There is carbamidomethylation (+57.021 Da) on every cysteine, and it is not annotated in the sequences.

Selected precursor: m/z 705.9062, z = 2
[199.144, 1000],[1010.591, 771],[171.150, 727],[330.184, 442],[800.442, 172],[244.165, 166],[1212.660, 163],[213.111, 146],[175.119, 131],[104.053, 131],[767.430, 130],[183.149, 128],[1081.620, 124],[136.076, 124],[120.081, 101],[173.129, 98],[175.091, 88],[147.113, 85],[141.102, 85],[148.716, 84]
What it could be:
  VVMAPLGGLTVEPK [90%]
Modified residues: none; Precursor mass error: +1.9 ppm; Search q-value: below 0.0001; Neutral mass: 1409.798 Da
Interpreted peaks: {"199.14": "b2", "1010.59": "y10", "171.15": "a2", "330.18": "b3", "800.44": "y8", "244.17": "y2", "1212.66": "y12", "104.05": "immonium M", "1081.62": "y11", "147.11": "y1"}

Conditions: The sample under study is from Microbacterium sp. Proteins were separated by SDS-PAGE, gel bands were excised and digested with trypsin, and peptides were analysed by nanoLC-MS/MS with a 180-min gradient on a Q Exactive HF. Recorded for this sample: strain: HG3. The enzyme used for digestion was trypsin. Mass spectrometer used: Q Exactive HF.